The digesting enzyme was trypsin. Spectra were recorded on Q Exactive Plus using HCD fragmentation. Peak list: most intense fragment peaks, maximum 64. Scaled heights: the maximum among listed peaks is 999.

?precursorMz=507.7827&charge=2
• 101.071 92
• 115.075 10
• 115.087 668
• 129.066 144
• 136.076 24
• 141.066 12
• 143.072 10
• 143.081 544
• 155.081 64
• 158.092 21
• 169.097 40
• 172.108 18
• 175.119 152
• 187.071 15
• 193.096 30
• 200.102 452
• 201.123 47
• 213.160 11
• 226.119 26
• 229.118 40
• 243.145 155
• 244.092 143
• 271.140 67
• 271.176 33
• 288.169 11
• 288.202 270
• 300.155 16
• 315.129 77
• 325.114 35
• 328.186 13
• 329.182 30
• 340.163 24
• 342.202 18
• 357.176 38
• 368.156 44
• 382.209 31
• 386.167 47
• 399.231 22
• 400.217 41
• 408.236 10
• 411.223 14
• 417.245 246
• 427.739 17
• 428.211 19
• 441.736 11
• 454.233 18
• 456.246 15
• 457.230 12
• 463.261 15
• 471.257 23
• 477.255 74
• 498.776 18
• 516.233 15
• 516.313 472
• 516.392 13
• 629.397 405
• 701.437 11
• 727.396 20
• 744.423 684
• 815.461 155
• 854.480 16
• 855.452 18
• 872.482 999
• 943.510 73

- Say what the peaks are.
  175.119 y1; 288.202 y2; 417.245 y3; 516.313 y4; 629.397 y5; 744.423 y6; 815.461 y7; 408.236 y7++; 872.482 y8; 943.510 y9; 143.081 b2; 200.102 b3; 271.140 b4; 386.167 b5; 158.092 y1-NH3; 271.176 y2-NH3; 399.231 y3-H2O; 400.217 y3-NH3; 727.396 y6-NH3; 855.452 y8-NH3; 427.739 y8-H2O++; 463.261 y9-H2O++; 368.156 b5-H2O; 115.087 a2; 172.108 a3; 243.145 a4; 498.776 precursor-H2O++; 101.071 AG-CO internal; 129.066 AG internal; 187.071 AD internal; 201.123 DL-CO internal; 213.160 LV internal; 229.118 DL internal; 244.092 GAD internal; 300.155 ADL internal; 315.129 AGAD internal; 328.186 DLV internal; 342.202 LVE internal; 357.176 GADL internal; 457.230 DLVE internal

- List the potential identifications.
  1. AAGADLVELR (secure)

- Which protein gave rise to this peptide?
  Uncharacterized protein (AXG93_2891s1380, A0A176WNE9), residues 28 to 37 (other genes whose proteins hold it: 1).

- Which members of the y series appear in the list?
  y1, y2, y3, y4, y5, y6, y7, y8 and y9.

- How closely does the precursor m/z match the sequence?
  The calculated value is m/z 507.7826, and the resulting error is +0.3 ppm.

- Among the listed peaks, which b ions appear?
  b2, b3, b4 and b5.